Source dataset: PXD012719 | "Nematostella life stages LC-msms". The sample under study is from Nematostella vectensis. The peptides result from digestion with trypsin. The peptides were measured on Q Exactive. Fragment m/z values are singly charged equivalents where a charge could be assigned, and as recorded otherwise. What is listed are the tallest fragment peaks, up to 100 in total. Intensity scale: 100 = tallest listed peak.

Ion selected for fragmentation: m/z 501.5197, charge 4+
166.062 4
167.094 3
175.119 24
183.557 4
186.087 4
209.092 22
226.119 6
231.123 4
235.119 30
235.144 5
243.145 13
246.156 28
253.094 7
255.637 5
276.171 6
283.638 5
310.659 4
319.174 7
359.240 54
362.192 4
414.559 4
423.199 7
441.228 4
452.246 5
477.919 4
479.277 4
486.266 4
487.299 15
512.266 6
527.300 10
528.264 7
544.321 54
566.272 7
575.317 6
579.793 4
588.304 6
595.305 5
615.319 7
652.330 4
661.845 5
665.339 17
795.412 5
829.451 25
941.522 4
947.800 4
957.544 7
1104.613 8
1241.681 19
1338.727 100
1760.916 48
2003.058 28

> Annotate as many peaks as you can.
- 175.119: y1
- 186.087: int(GQ)
- 226.119: b2-17
- 235.119: int(PH)
- 243.145: b2
- 246.156: y2
- 253.094: int(HD)
- 276.171: int(FK)
- 283.638: b5^2
- 359.240: y3
- 362.192: b3-18
- 414.559: y11^3
- 423.199: int(HDAV)
- 441.228: b8-18^2
- 479.277: y9^2
- 487.299: y4
- 527.300: y5-17
- 544.321: y5
- 566.272: b5
- 665.339: b6
- 829.451: y8
- 957.544: y9
- 1104.613: y10
- 1241.681: y11
- 1338.727: y12
- 1760.916: y16
- 2003.058: precursor

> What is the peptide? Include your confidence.
NKHDAVPHFKGEVGQLAR
Assignment confidence: 0.99
Lower-ranked matches: none close

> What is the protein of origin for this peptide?
phosphoenolpyruvate carboxykinase (GTP) (NEMVEDRAFT_v1g166171, A7S417), residues 94 to 111.

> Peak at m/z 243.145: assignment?
Peak m/z 243.145 -> b2: the first 2 residues (NK), charge 1+.

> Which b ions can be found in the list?
b2, b5 and b6.

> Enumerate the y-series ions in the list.
y1, y2, y3, y4, y5, y8, y9, y10, y11, y12 and y16.